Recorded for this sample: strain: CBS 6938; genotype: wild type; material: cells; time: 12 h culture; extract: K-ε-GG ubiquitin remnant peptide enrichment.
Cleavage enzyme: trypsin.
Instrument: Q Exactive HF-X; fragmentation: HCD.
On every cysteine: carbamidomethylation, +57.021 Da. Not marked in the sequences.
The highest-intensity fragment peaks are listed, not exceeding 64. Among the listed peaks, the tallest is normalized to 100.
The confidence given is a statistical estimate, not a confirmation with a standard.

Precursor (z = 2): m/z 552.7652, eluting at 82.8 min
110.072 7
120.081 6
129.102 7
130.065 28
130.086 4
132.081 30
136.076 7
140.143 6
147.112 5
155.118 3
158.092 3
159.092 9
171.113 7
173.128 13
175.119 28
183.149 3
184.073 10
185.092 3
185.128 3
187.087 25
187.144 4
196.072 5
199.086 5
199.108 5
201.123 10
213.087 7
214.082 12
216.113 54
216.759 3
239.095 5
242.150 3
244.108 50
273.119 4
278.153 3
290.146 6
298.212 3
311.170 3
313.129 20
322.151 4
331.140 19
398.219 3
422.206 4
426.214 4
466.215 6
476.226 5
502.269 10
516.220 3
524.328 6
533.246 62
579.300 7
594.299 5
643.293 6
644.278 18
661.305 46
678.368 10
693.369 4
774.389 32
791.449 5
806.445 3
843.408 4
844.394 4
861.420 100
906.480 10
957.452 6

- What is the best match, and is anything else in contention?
  GWSLQGWDR (confidence 0.99)

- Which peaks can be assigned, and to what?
  y1 175.119
y2 290.146
y3 476.226
y4 533.246
y5 661.305
y6 774.389
y7 861.420
b2 244.108
b3 331.140
y1-NH3 158.092
y2-NH3 273.119
y4-NH3 516.220
y5-H2O 643.293
y5-NH3 644.278
y5-H2O++ 322.151
y7-H2O 843.408
y7-NH3 844.394
y7-H2O++ 422.206
b3-H2O 313.129
b4-H2O 426.214
a2 216.113
int SL-CO 173.128
int SL 201.123
int LQ 242.150
Imm-W 159.092